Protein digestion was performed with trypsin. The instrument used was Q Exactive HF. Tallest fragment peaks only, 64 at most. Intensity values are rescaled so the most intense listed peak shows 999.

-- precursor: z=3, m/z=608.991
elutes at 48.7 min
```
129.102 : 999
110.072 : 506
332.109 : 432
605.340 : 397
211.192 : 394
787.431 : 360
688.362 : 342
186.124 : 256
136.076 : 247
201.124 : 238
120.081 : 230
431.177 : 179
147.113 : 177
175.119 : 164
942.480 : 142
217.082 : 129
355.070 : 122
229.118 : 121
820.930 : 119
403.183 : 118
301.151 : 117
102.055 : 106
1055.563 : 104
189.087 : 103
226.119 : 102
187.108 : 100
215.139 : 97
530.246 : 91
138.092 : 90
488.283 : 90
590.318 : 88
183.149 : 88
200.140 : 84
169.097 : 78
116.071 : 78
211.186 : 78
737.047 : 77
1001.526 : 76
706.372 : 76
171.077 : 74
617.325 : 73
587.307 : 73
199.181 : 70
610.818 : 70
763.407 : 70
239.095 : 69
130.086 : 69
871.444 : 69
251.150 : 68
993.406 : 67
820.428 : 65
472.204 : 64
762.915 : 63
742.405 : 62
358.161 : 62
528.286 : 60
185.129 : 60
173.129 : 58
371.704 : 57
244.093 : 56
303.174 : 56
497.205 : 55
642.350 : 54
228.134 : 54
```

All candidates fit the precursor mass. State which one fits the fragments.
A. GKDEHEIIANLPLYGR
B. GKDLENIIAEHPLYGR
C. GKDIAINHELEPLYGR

The answer is B.

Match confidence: 99%
Peak identities:
imm(E) 102.055
imm(H) 110.072
imm(Y) 136.076
b2-NH3 169.097
y1 175.119
b2 186.124
b3 301.151
y5++ 303.174
int(DLE) 358.161
y6++ 371.704
int(DLEN) 472.204
y9++ 528.286
y5 605.340
b11++ 610.818
y12++ 706.372
y6 742.405
y13++ 762.915
y14++ 820.428
y14++ isotope 820.930
y7 871.444
y8 942.480
y9 1055.563